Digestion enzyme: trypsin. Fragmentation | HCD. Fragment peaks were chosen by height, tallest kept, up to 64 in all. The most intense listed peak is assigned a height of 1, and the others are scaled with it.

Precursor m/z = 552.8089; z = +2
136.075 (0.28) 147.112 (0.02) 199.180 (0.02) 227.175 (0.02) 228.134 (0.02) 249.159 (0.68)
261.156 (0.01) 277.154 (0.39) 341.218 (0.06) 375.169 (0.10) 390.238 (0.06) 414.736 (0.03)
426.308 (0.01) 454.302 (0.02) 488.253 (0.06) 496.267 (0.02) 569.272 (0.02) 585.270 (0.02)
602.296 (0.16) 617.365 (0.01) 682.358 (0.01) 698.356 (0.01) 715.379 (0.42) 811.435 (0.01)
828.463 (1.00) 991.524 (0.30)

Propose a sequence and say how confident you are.
#1 LYILNLC(nem)K (0.99)

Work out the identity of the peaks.
  147.11 y(1)
  375.17 y(2)
  488.25 y(3)
  602.30 y(4)
  715.38 y(5)
  828.46 y(6)
  414.74 y(6) 2+
  991.52 y(7)
  496.27 y(7) 2+
  277.15 b(2)
  390.24 b(3)
  617.37 b(5)
  585.27 y(4)-NH3
  698.36 y(5)-NH3
  811.44 y(6)-NH3
  249.16 a(2)
  199.18 internal IL-CO
  227.18 internal IL
  228.13 internal LN
  341.22 internal ILN
  454.30 internal ILNL
  569.27 internal LNLC(nem)
  136.08 imm. Y

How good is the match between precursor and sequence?
The theoretical m/z is 552.8097, which gives an error of -1.5 ppm.